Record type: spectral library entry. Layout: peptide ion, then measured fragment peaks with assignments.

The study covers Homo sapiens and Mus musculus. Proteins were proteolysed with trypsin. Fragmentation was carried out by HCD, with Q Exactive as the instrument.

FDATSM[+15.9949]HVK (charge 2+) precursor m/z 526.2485
101.0710   13%
104.0528   18% "imm. M"
110.0713   81% "imm. H"
120.0808   100% "imm. F"
129.1022   20% "y1-H2O"
130.0862   15% "y1-NH3"
131.0813   13%
136.0756   26%
147.1128   25% "y1"
155.1177   13%
159.0764   13%
175.1193   17%
183.1130   17%
186.1236   13%
198.0584   15%
214.1184   18%
217.0988   18%
223.1556   19%
228.1342   33%
235.1068   30% "a2"
239.1138   45%
251.1499   23%
258.1449   12%
263.1024   47% "b2"
296.1339   14%
349.1984   12%
350.1846   14%
367.2087   29%
377.1931   20%
395.2035   79% "y7^2"
450.2466   19%
498.2483   17%
508.2338   29%
617.3161   24%
699.3625   25%
718.3578   15% "y6"
725.4006   17%
769.3475   17%
789.3910   18% "y7"
904.4193   15% "y8"
Conf.: confident, 98%

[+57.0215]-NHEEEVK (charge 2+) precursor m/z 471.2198
110.0712   23% "imm. H"
127.0501   12%
129.1022   73% "y1-H2O"
130.0864   51% "y1-NH3"
147.1128   100% "y1"
158.0925   9%
175.1190   11%
204.1338   10%
212.1029   76%
226.0823   22%
235.0824   13%
244.1655   44%
246.1812   53% "y2"
260.1967   31%
264.1086   10%
292.1038   20% "b2-NH3"
297.1556   18%
309.1299   20% "b2"
325.1494   8%
325.1873   44%
357.2111   8% "y3-H2O"
372.1880   13%
374.2396   16%
385.6878   29% "y6^2"
404.6767   9%
416.6760   9%
421.1467   8% "b3-NH3"
425.6829   34%
426.1778   9%
434.1954   16%
438.1742   9% "b3"
441.7020   26%
448.7087   12%
454.2648   10%
462.7060   24% "prec-NH3^2"
550.1876   8% "b4-NH3"
567.2158   9% "b4"
633.3105   24% "y5"
679.2322   19% "b5-NH3"
696.2572   25% "b5"
Conf.: probable, 85%

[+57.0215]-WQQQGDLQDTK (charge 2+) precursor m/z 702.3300
101.0711   9% "imm. Q"
129.1023   12% "y1-H2O"
132.0809   8%
143.1180   8%
144.0810   9%
147.1130   15% "y1"
170.0602   59%
171.0917   9%
175.1192   7%
199.1803   7%
203.1028   19%
215.1182   15%
216.1136   100% "a1"
227.1756   11%
248.1606   29% "y2"
261.1345   29%
273.1193   11%
295.1050   7%
298.1189   21%
344.1720   8% "a2"
363.1878   14% "y3"
372.1673   20% "b2"
386.2041   13%
389.2578   7%
412.1437   7%
482.2800   15%
491.2471   11% "y4"
499.2917   8%
500.2930   19%
540.2036   6%
604.3313   19% "y5"
656.7957   11%
776.3787   21% "y7"
887.4121   13% "y8-NH3"
904.4400   10% "y8"
1014.4921   8% "y9-H2O"
1015.4718   25% "y9-NH3"
1032.4978   13% "y9"
1143.5283   27% "y10-NH3"
1160.5480   7% "y10"
Conf.: probable, 85%

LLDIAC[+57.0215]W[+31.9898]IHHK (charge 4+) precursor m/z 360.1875
110.0713   35% "imm. H"
129.1022   18% "y1-H2O"
130.0865   14% "y1-NH3"
133.0431   23% "imm. C(cam)"
146.0601   8%
147.1128   16% "y1"
156.0764   9%
161.0381   6%
174.0550   17%
178.0647   20%
199.1805   48% "a2"
201.1235   33% "int LD-CO"
202.0499   5%
214.1495   20%
227.1755   49% "b2"
229.1185   12% "int LD"
232.0754   6% "int AC[+57.0215]"
258.0985   6%
266.1614   25% "y2-H2O"
275.1253   22% "int HH"
284.1716   37% "y2"
314.2068   7% "a3"
342.2027   100% "b3"
368.1807   8% "y5-NH3^2"
379.1073   16% "int C[+57.0215]W[+31.9898]"
388.2095   7% "int IHH"
403.2195   7% "y3-H2O"
421.2312   17% "y3"
427.2918   14%
447.7051   12%
448.2015   16% "y6-NH3^2"
456.7106   38% "y6^2"
459.2946   7%
492.2296   9% "y7^2"
534.3132   11% "y4"
601.2545   6%
606.3596   7%
629.2475   6% "int C[+57.0215]W[+31.9898]IH"
752.3909   7% "y5"
784.3194   6%
Conf.: probable, 90%